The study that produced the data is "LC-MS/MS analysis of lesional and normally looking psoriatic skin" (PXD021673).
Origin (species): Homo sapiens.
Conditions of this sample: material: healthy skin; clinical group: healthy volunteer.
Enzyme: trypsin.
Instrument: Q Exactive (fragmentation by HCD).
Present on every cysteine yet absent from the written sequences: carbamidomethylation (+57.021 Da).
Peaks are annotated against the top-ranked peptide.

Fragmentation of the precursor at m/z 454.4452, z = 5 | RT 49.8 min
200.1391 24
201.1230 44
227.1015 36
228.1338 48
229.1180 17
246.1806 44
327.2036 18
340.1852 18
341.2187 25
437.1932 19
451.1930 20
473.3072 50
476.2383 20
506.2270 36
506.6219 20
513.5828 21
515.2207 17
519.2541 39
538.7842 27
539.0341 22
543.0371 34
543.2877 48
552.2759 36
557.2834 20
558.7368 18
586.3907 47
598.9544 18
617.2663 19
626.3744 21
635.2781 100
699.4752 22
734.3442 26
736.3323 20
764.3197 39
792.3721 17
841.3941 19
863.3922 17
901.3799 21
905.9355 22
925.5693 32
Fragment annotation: 246.1806 y2; 473.3072 y4; 586.3907 y5; 699.4752 y6; 925.5693 y8; 229.1180 b2; 734.3442 b6; 863.3922 b7; 201.1230 a2; 327.2036 NLV internal; 340.1852 PEI internal; 341.2187 ILN internal
Candidate peptides:
1. VESRFDEHQSKPEILNLVK, 90%
Mods: none; Calculated monoisotopic mass: 2267.1910 Da; Mass error: -0.6 ppm; Intensity explained: 31%; Protein match: Collagen alpha-3(VI) chain (COL6A3, P12111); Location: 886-904; Organism: Homo sapiens; Order not shown by the fragments: V1-E2, S3-D6, H8-K11, P12-E13, N16-L17, V18-K19